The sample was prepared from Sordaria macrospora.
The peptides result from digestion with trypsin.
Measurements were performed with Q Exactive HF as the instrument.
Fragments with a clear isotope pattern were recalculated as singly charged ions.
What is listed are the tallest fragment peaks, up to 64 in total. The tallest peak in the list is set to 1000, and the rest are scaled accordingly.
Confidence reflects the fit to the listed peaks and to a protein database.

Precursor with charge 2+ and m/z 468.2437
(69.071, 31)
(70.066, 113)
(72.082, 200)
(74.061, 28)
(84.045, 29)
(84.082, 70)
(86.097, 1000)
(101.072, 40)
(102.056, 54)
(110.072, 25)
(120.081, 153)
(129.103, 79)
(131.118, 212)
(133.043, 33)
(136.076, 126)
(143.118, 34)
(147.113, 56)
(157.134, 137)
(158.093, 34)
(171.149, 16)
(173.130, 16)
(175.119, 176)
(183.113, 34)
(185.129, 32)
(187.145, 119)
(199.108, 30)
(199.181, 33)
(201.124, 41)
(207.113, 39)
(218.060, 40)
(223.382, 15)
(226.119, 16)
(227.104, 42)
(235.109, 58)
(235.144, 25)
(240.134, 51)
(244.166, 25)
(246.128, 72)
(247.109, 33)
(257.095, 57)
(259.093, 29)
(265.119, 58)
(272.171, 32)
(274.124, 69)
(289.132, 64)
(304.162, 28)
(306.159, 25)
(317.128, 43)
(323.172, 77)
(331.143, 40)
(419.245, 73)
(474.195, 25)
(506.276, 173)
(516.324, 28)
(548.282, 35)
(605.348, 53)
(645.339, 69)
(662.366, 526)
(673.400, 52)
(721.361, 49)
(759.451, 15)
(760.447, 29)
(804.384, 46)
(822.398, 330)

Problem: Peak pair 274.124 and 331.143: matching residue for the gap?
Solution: It works out to 57.019, which fits glycine (G) (residue mass 57.021).

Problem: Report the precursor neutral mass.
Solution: Multiplying (m/z − 1.00728) by 2 gives a neutral mass of 934.473 Da.

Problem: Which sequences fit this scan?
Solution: IC(+57.02)GVSIMR (secure, 99%)

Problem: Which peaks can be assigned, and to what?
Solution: 175.119 [y1], 306.159 [y2], 419.245 [y3], 506.276 [y4], 605.348 [y5], 662.366 [y6], 822.398 [y7], 274.124 [b2], 331.143 [b3], 158.093 [y1-17], 289.132 [y2-17], 645.339 [y6-17], 323.172 [y6-17^2+], 804.384 [y7-18], 246.128 [a2], 173.130 [internal SI-28], 183.113 [internal SI-18], 201.124 [internal SI], 218.060 [internal C(+57.02)G], 317.128 [internal C(+57.02)GV], 72.082 [V immonium], 86.097 [L/I immonium], 133.043 [C(cam) immonium]

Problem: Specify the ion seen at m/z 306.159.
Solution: m/z 306.159 is y2: the last 2 residues (MR), charge 1+.